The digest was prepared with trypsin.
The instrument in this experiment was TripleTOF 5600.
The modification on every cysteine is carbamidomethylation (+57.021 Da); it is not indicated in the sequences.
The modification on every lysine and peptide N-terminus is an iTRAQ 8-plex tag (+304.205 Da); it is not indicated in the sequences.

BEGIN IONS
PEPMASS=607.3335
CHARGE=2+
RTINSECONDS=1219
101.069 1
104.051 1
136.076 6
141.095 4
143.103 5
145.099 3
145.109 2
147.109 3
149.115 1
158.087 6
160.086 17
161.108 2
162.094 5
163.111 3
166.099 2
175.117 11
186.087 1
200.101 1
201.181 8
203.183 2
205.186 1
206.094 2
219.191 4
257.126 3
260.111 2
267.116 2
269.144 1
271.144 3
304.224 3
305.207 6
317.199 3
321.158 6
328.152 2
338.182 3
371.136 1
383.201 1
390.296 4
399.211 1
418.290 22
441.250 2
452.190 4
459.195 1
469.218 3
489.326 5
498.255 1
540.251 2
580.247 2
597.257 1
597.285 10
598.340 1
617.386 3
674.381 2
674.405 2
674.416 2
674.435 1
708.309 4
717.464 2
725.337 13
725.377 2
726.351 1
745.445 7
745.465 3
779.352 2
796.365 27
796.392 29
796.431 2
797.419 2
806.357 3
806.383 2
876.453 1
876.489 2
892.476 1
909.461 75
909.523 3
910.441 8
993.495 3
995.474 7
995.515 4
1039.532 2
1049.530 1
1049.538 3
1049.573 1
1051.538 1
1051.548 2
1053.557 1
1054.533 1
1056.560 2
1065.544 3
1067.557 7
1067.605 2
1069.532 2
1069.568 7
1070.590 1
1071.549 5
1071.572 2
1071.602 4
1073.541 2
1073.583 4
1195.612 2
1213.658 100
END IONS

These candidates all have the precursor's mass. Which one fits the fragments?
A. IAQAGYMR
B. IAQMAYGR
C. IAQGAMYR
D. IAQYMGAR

Answer: C, IAQGAMYR. Ion types: b and y; matched: 9 for A, 7 for B, 13 for C and 7 for D.

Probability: 0.99
Peak identities: 1213.658: p; 796.365: y7; 418.290: b1; 725.337: y6; 175.117: y1; 597.285: y5; 745.445: b5; 136.076: Imm-Y; 305.207: whole tag; 321.158: y2-NH3; 489.326: b2; 390.296: a1; 452.190: y3-NH3; 708.309: y6-NH3; 338.182: y2; 469.218: y3; 617.386: b3; 876.489: b6; 674.416: b4; 1039.532: b7; 779.352: y7-NH3; 580.247: y5-NH3; 540.251: y4; 104.051: Imm-M; 598.340: p-H2O^2; 101.069: Imm-Q